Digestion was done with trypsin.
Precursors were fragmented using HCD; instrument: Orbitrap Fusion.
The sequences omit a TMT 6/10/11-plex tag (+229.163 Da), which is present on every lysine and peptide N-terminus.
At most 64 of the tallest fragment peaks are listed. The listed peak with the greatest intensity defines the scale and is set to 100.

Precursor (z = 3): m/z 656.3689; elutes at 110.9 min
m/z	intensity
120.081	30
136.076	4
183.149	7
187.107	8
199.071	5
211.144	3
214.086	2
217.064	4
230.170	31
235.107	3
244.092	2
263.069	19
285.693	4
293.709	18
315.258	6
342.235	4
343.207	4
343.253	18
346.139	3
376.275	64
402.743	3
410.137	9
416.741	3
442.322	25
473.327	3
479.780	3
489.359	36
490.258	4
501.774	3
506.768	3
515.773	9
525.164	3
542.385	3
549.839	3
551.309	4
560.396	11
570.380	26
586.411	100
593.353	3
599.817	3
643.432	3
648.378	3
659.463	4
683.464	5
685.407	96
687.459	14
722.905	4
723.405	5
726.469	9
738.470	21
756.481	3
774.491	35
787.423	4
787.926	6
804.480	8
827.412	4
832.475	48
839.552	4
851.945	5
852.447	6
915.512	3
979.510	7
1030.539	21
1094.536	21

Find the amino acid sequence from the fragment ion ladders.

With a charge of 3+, the precursor at m/z 656.3689 amounts to 1966.085 Da as a neutral molecule.

y series (read from the C-terminus; start 19.018, water plus a proton):
y1 376.275: +357.257 = K(+229.16)
y2 489.359: +113.084 = L/I
y3 586.411: +97.052 = P
y4 687.459: +101.048 = T
y5 774.491: +87.032 = S
Last y ion to whole peptide (MH+): 1192.60 = residues left unassigned

b ions in order from the N-terminus, measured from a proton (1.007):
b1 343.253: +342.246 = L/I with the terminal +229.16
b2 442.322: +99.069 = V
b3 570.380: +128.058 = Q
b4 685.407: +115.027 = D
b5 832.475: +147.068 = F
b6 979.510: +147.035 = M(+15.99)
b7 1094.536: +115.026 = D

From b 1094.536, y 774.491 and the neutral mass: 99.07 = V

This spectrum was matched to IVQDFM[Oxidation]DVSTPLK, which has a computed mass of 1966.085 Da. Telling L from I takes more than these masses.

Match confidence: 99%
Peak identities: 120.081 imm(F), 183.149 internal PL-CO, 187.107 internal VS, 211.144 internal PL, 230.170 whole tag, 244.092 internal QD, 263.069 internal M[Oxidation]D, 293.709 y3++, 315.258 a1+, 343.253 b1+, 376.275 y1+, 410.137 internal DFM[Oxidation], 442.322 b2+, 489.359 y2+, 525.164 internal DFM[Oxidation]D, 542.385 a3+, 570.380 b3+, 586.411 y3+, 685.407 b4+, 687.459 y4+, 756.481 y5-H2O+, 774.491 y5+, 804.480 a5+, 832.475 b5+, 915.512 b6-CH4SO+, 979.510 b6+, 1030.539 b7-CH4SO+, 1094.536 b7+